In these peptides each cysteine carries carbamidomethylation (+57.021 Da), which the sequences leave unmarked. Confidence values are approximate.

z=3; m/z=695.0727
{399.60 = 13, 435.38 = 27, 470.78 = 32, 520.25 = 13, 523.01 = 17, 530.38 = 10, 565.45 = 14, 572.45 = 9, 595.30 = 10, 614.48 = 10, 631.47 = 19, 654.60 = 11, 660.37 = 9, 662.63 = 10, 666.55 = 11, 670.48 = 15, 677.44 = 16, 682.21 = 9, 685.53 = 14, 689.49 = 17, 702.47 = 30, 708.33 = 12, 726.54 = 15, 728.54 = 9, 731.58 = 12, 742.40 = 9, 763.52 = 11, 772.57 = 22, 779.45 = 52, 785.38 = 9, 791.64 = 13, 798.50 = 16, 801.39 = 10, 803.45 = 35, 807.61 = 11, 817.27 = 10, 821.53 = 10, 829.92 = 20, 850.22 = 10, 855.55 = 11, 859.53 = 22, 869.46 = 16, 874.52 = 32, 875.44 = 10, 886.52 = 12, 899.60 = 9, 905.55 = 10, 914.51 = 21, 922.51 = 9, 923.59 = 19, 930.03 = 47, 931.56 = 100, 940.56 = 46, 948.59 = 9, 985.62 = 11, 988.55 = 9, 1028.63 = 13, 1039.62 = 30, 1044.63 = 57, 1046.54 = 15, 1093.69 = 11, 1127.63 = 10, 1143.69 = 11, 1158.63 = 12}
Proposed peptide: SNGKNLLAAAVIGATATVAGKR (near certain)
Modified residues: none
Precursor mass error: +2.6 ppm
Matched intensity: 48%
Bonds covered: 10 of 21
Precursor neutral mass: 2082.196 Da
Peak assignments:
b9²⁺: 435.38
b10²⁺: 470.78
b11²⁺: 520.25
y11²⁺: 523.01
y5: 530.38
y12²⁺: 572.45
b6 or y6-NH3: 614.48
y6: 631.47
y7: 702.47
b8: 798.50
y8: 803.45
b9: 869.46
y9: 874.52
y9 iso1: 875.44
y10-NH3: 914.51
b10-H2O: 922.51
y10: 931.56
b10: 940.56
b11: 1039.62
y11: 1044.63
y12: 1143.69

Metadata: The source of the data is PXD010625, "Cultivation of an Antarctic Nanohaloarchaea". The digesting enzyme was trypsin. MS/MS acquired on Orbitrap Fusion Lumos. Fragments were measured at unit resolution, so match them within 0.5 m/z.